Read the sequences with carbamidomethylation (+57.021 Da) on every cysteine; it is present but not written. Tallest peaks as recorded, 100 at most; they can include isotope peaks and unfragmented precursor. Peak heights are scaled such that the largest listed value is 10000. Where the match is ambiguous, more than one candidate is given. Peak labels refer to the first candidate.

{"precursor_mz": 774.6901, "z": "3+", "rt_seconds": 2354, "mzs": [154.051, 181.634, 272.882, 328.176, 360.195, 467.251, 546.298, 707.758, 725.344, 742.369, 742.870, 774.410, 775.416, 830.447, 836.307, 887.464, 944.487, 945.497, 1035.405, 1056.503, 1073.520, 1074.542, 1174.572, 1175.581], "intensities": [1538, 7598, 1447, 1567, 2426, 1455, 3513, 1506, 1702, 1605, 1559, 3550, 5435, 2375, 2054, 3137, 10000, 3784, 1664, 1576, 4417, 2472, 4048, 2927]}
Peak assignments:
m/z 360.195: y3
m/z 546.298: y5
m/z 830.447: y8
m/z 887.464: y9
m/z 944.487: y10
m/z 1073.520: y11
m/z 1174.572: y12
m/z 836.307: b8
m/z 1035.405: b10
m/z 1056.503: y11-17
m/z 945.497: y10 isotope
m/z 1175.581: y12 isotope
Shortlist:
  SM(ox)SNDGLDAQLTEGGGNLSVGQR (confidence 90%)
Elemental formula: C91H152N30O39S; Calculated monoisotopic mass: 2321.0554 Da; Error: -3.0 ppm; Share of listed intensity explained: 57%; Backbone bonds with an ion: 9 of 22; Protein's organism: Saccharomyces cerevisiae; Precursor neutral mass: 2321.048 Da; Cleavage: one end was not made by the enzyme; Residues the ladder does not order: S1-D8, A9-Q10, G16-L18, S19-V20, G21-R23

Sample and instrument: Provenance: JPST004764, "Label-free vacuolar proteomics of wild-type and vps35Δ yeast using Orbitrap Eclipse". The sample is from Saccharomyces cerevisiae. Recorded for this sample: strain: BY4741; material: isolated vacuoles; genotype: wild type; time: stationary phase. Digested with trypsin. Fragmentation: HCD; instrument: Orbitrap Eclipse.